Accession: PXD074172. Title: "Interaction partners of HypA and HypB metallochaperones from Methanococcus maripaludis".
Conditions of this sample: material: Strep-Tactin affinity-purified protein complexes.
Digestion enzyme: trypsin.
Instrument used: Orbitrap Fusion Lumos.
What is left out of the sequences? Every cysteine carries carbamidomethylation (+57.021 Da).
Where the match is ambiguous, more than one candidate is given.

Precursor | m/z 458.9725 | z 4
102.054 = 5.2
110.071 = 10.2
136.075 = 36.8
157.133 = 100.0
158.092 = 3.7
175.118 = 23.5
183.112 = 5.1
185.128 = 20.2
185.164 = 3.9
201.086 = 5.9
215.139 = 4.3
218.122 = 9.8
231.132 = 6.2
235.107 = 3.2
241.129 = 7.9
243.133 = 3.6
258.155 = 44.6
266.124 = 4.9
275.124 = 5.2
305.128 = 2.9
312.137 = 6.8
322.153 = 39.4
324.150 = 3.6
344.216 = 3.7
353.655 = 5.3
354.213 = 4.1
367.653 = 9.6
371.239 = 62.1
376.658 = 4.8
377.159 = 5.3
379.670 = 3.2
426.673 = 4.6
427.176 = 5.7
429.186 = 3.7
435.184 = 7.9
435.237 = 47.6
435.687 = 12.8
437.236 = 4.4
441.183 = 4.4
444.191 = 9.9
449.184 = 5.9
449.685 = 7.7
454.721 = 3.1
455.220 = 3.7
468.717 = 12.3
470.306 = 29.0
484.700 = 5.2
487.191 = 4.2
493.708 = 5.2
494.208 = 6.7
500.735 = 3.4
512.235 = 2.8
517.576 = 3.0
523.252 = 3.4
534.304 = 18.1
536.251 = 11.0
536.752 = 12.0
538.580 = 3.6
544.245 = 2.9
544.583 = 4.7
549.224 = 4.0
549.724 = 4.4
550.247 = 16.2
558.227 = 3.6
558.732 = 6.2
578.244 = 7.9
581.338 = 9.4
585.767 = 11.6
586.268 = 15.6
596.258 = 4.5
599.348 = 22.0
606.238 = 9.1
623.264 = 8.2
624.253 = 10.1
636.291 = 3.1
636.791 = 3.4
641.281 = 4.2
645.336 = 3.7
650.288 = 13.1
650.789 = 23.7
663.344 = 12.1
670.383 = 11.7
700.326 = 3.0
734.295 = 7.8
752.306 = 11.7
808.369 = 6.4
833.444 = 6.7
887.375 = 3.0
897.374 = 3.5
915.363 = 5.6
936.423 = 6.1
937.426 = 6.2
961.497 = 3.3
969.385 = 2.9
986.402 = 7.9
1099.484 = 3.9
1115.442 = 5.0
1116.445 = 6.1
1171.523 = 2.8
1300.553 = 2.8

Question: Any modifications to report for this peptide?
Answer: Yes, report oxidation on M14.

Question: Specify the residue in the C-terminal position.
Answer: R, that is, arginine.

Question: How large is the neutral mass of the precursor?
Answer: 1831.861 Da, where the mass equals 4 times (m/z − 1.00728).

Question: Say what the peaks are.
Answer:
  175.118 y1 +R
  322.153 y2 +M[Oxidation]
  435.237 y3 +I
  218.122 y3^2
  534.304 y4 +V
  663.344 y5 +E
  185.128 b2 +AI
  808.369 b7
  936.423 b8 +Q
  468.717 b8^2
  1099.484 b9 +Y
  550.247 b9^2
  585.767 b10^2 +A
  650.288 b11^2 +E
  158.092 y1-NH3
  258.155 y2-CH4SO
  305.128 y2-NH3
  371.239 y3-CH4SO
  470.306 y4-CH4SO
  599.348 y5-CH4SO
  645.336 y5-H2O
  670.383 y6-CH4SO
  833.444 y7-CH4SO
  641.281 b11-H2O^2
  157.133 a2
  201.086 int(AE)
  215.139 int(IE-CO)
  235.107 int(YA)
  243.133 int(IE)
  266.124 int(HQ)
  275.124 int(HH)
  429.186 int(HQY)
  487.191 int(EGYH)
  102.054 immonium E
  110.071 immonium H
  136.075 immonium Y
  586.268 b10^2 iso1
  937.426 b8 iso1

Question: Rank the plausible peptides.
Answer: AIEGYHHQYAEVIM[Oxidation]R - confident

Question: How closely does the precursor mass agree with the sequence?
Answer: The m/z calculates to 458.9742, so the error is -3.6 ppm.

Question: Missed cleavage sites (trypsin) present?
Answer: Zero missed sites.

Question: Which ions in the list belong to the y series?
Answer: y1, y2, y3, y4 and y5.